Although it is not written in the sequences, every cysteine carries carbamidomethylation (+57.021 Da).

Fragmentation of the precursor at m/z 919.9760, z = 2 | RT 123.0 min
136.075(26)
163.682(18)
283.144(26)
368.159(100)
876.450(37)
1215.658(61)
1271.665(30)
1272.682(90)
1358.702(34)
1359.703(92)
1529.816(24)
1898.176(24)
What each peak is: 876.450 = y8+, 1271.665 = y12+, 1358.702 = y13+ +S, 368.159 = b3+ +YFG, 283.144 = a2+, 136.075 = immonium Y
Potential peptides:
1. YFGLSGPLQSEAVAPFR (confidence 90%)
Mods: none | Chemical formula: C86H127N21O24 | Error: +0.6 ppm | Cleavages seen: 4 of 16 | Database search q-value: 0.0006 | Residues whose order the peaks leave open: Y1-G3, G6-Q9, S10-R17

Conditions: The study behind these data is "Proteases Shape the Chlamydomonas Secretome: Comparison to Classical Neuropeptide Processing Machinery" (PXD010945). Organism of origin: Chlamydomonas reinhardtii. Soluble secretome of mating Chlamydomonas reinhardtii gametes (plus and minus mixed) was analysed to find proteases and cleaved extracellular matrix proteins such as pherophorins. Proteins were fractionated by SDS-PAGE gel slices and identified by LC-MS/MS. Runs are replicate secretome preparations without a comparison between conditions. Sample details: material: soluble secretome of mating gametes; extract: SDS-PAGE gel slice, tryptic digest. The peptides result from digestion with trypsin. Instrument of acquisition: Orbitrap Fusion.